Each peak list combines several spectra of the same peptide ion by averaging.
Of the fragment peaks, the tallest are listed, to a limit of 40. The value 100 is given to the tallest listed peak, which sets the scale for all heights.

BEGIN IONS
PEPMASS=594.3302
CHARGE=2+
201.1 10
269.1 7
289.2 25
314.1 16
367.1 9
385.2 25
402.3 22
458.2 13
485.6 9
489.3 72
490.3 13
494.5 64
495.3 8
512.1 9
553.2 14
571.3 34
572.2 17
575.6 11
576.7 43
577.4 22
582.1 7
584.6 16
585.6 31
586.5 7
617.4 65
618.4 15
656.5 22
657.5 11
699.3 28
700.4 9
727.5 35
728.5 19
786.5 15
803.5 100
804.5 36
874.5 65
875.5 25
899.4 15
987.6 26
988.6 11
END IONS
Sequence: SLLAWQSLNR
Confidence: 0.99
PTMs: none | Theoretical neutral mass: 1186.6459 Da | Share of listed intensity explained: 74% | Bonds covered: 7 of 9 | Source protein: Plectin (Plec, P30427)
Peaks accounted for: 201.1: b2, 289.2: y2, 314.1: b3, 385.2: b4, 402.3: y3, 489.3: y4, 490.3: y4 M+1, 494.5: y8^2, 571.3: b5, 572.2: b5 M+1, 585.6: precursor-18^2, 617.4: y5, 618.4: y5 M+1, 699.3: b6, 700.4: b6 M+1, 786.5: b7, 803.5: y6, 804.5: y6 M+1, 874.5: y7, 875.5: y7 M+1, 899.4: b8, 987.6: y8, 988.6: y8 M+1

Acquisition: The sample was taken from Rattus norvegicus. Fragmentation by CID. MS2 resolution: low (0.5 m/z tolerance).